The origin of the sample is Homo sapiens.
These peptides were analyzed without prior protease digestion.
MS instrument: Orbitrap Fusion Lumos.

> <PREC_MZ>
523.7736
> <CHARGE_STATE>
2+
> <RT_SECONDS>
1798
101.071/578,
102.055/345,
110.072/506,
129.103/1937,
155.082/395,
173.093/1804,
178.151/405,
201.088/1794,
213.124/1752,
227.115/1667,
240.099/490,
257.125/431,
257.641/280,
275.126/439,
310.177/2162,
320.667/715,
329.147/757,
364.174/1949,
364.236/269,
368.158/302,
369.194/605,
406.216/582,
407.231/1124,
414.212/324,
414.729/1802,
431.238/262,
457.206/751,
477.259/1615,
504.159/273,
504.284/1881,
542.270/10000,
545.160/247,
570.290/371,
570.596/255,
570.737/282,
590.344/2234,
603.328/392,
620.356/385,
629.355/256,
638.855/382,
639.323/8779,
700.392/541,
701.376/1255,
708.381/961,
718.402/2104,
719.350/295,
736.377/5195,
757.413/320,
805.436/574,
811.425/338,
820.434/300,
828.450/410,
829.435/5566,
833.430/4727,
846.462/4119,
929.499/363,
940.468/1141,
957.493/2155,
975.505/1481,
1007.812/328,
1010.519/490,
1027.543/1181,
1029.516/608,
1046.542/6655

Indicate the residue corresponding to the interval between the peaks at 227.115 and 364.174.
They sit 137.059 apart, and that matches histidine (H) (residue mass 137.059).

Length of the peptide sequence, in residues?
The peptide has 9 residues.

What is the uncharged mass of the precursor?
By the relation M = (m/z − 1.00728) × 2, M is 1045.533 Da.

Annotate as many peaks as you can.
m/z 227.115: y_2
m/z 364.174: y_3
m/z 477.259: y_4
m/z 590.344: y_5
m/z 718.402: y_6
m/z 846.462: y_7
m/z 975.505: y_8
m/z 201.088: b_2
m/z 329.147: b_3
m/z 457.206: b_4
m/z 570.290: b_5
m/z 820.434: b_7
m/z 957.493: b_8
m/z 701.376: y_6-NH3
m/z 829.435: y_7-NH3
m/z 940.468: b_8-NH3
m/z 173.093: a_2
m/z 929.499: a_8
m/z 1046.542: p
m/z 364.236: int LLH
m/z 101.071: immonium Q
m/z 102.055: immonium E
m/z 110.072: immonium H

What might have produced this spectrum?
AEQQLLHHA, very high, 99%

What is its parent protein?
Oxysterol-binding protein-related protein 1 (OSBPL1A, Q9BXW6), residues 5 to 13.

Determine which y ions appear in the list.
y2, y3, y4, y5, y6, y7 and y8.

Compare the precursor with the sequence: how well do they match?
We calculate m/z 523.7725, so the error is +2.1 ppm.